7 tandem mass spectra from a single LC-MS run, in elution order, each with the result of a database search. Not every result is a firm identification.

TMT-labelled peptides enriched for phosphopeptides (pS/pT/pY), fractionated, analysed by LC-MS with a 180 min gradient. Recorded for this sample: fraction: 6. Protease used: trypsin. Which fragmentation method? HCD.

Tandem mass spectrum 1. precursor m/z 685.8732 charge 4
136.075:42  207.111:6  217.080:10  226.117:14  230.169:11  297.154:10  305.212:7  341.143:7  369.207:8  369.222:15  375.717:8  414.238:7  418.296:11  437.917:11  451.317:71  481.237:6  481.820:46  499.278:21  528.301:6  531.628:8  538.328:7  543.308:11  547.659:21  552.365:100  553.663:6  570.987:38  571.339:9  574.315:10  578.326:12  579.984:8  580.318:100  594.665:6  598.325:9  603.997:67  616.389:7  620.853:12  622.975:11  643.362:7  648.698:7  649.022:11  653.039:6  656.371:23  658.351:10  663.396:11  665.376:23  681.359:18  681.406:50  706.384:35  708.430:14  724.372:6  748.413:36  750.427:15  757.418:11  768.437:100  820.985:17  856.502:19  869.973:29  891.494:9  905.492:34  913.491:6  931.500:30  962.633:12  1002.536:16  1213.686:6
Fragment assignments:
136.075  Y immonium
217.080  int SE
226.117  int PQ
297.154  int PQA
305.212  cleaved tag
375.717  y4-H2O++
451.317  y1
481.237  int PSPQA
481.820  b3-H3PO4++
552.365  y2
580.318  b10+++
603.997  b11+++
616.389  b6-H3PO4++
620.853  b5-H2O++
656.371  b6-H2O++
658.351  b12+++
663.396  y3-H2O
665.376  b6++
681.406  y3
708.430  b8-H3PO4++
748.413  b8-H2O++
750.427  y4-H2O
757.418  b8++
768.437  y4
820.985  b10-H3PO4++
856.502  b11-H3PO4++
869.973  b10++
905.492  b11++
913.491  y5-H2O
931.500  y5
962.633  b3-H3PO4
1002.536  y6
Shortlist:
#1 (+304.21)-RK(+304.21)S(+79.97)PTAPSPQAYSETK(+304.21) | 0.98
Chemical formula: C99[13C]21H198N25[15N]6O38P
Mass error: -5.2 ppm
Precursor neutral mass: 2739.464 Da

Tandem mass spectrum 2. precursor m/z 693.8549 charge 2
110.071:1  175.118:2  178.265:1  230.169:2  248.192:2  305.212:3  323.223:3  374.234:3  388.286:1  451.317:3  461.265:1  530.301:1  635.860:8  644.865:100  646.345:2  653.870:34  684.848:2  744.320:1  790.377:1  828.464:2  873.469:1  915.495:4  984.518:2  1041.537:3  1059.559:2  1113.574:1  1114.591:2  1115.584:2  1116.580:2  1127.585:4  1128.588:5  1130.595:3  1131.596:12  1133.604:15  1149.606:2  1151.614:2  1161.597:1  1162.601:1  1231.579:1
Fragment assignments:
175.118  y1
305.212  cleaved tag
461.265  b2-H3PO4
530.301  y5
644.865  precursor-H3PO4++
646.345  b4-H3PO4
684.848  precursor-H2O++
744.320  b4
828.464  y8
873.469  b6-H3PO4
915.495  y9
Shortlist:
#1 (+304.21)-S(+79.97)SGQLNLAGR | 0.95
Chemical formula: C48[13C]7H97N16[15N]2O21P
Mass error: -2.6 ppm
Precursor neutral mass: 1385.695 Da

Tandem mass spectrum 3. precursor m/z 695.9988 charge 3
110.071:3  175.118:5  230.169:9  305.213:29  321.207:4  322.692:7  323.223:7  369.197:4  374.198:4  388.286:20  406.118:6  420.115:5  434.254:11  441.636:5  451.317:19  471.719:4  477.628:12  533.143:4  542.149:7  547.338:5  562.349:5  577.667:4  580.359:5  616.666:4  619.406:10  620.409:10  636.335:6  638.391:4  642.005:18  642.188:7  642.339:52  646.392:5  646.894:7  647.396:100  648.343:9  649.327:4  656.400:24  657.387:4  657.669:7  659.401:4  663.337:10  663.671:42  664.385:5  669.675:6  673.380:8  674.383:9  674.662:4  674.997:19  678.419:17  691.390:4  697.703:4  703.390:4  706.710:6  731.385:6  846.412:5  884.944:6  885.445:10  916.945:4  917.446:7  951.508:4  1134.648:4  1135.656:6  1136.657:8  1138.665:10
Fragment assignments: nothing assigned
Shortlist: none found
Precursor neutral mass: 2084.975 Da

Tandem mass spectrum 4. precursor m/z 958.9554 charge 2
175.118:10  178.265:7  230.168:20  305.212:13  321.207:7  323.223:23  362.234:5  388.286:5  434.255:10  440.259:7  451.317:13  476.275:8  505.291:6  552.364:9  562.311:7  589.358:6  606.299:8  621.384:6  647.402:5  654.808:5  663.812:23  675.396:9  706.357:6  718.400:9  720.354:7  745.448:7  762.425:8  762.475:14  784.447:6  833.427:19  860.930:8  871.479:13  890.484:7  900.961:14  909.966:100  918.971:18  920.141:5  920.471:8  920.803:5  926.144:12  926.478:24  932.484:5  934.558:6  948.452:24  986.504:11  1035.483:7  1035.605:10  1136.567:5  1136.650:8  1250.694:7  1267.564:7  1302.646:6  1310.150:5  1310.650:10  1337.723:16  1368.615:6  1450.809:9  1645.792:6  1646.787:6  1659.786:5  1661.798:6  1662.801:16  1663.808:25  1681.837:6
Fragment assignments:
305.212  cleaved tag
362.234  b1
451.317  y1
476.275  b2
552.364  y2
589.358  b3
621.384  y3-H3PO4
718.400  b4
784.447  y4-H3PO4
833.427  b5
871.479  y5-H3PO4
909.966  precursor-H3PO4++
948.452  b6
986.504  y6-H3PO4
1035.483  b7
1267.564  b9-H3PO4
1368.615  b10-H3PO4
Shortlist:
#1 (+304.21)-GNLEDDSYS(+79.97)TK(+304.21) | 0.98
Chemical formula: C66[13C]14H128N15[15N]4O32P
Mass error: -5.2 ppm
Precursor neutral mass: 1915.896 Da

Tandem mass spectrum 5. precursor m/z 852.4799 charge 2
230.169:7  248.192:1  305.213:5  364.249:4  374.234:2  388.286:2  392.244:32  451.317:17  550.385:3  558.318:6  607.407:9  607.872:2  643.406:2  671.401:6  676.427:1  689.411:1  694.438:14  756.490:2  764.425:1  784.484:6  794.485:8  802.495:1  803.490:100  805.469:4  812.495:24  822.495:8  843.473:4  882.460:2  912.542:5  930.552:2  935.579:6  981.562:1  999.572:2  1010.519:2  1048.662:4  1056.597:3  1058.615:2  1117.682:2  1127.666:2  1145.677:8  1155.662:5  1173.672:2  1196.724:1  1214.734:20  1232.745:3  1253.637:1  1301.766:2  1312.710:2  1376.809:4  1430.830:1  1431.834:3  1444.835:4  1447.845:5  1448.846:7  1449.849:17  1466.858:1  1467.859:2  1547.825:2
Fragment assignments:
305.213  cleaved tag
364.249  a1
392.244  b1
451.317  y1
550.385  y2
558.318  b3-H3PO4
607.407  y3
607.872  y9-H3PO4++
671.401  b4-H3PO4
676.427  y4-H2O
694.438  y4
784.484  b5-H3PO4
803.490  precursor-H3PO4++
805.469  y5-NH3
822.495  y5
843.473  precursor-H2O++
882.460  b5
912.542  b6-H3PO4
935.579  y6
999.572  b7-H3PO4
1010.519  b6
1048.662  y7
1056.597  b8-H3PO4
1117.682  y8-H3PO4
1155.662  b9-H3PO4
1214.734  y9-H3PO4
1253.637  b9
1312.710  y9
Shortlist:
#1 (+304.21)-SPS(+79.97)LLQSGVK(+304.21) | 0.99
Chemical formula: C60[13C]14H129N14[15N]4O24P
Mass error: -3.7 ppm
Precursor neutral mass: 1702.945 Da

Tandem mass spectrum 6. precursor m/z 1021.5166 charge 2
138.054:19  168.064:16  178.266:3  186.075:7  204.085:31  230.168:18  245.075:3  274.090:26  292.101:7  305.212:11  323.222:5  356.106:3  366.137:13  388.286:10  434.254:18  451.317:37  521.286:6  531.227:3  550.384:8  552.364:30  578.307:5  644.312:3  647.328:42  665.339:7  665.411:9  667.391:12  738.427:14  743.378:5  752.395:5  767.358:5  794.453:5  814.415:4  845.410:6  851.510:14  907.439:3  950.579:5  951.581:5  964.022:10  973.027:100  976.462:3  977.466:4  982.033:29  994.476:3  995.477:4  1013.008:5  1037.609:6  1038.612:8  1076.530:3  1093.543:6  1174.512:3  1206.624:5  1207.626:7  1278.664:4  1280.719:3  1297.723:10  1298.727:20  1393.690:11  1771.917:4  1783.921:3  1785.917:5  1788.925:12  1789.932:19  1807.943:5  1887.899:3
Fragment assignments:
305.212  cleaved tag
434.254  b1
451.317  y1
521.286  b2
552.364  y2
578.307  b3
647.328  b4-H3PO4
667.391  y3
738.427  y4
851.510  y5
907.439  b6-H3PO4
950.579  y6
951.581  y6 iso1
994.476  b7-H3PO4
995.477  b7-H3PO4 iso1
1013.008  precursor-NH3++
1037.609  y7
1038.612  y7 iso1
1093.543  b8-H3PO4
1206.624  b9-H3PO4
1207.626  b9-H3PO4 iso1
1297.723  y9
Shortlist:
#1 (+304.21)-ESGS(+79.97)PYSVLADTK(+304.21) | 0.98
Chemical formula: C74[13C]14H143N16[15N]4O32P
Mass error: -3.9 ppm
Precursor neutral mass: 2041.019 Da

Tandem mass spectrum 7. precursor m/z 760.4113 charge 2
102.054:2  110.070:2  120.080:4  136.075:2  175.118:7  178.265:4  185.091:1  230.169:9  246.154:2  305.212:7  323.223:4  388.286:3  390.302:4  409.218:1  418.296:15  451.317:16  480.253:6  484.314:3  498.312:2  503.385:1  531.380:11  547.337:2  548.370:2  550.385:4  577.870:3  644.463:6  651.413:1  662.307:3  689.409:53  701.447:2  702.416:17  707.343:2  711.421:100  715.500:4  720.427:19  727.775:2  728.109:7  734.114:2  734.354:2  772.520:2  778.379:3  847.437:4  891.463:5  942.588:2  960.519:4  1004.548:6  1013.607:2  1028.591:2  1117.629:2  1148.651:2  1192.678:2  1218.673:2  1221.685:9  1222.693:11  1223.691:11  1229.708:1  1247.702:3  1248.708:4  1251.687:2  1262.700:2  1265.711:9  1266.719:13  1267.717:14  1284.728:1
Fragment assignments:
136.075  Y immonium
175.118  y1
246.154  y2
305.212  cleaved tag
390.302  a1
409.218  y3
418.296  b1
480.253  y4
503.385  a2
531.380  b2
644.463  b3
707.343  y7-H3PO4
711.421  precursor-H3PO4++
715.500  b4
772.520  b5
778.379  y8-H3PO4
891.463  y9-H3PO4
942.588  b7-H3PO4
1004.548  y10-H3PO4
Shortlist:
#1 (+304.21)-LIIAGTS(+79.97)AYAR | 0.70
#2 (+304.21)-LIIAGT(+79.97)SAYAR | 0.25
Precursor neutral mass: 1518.808 Da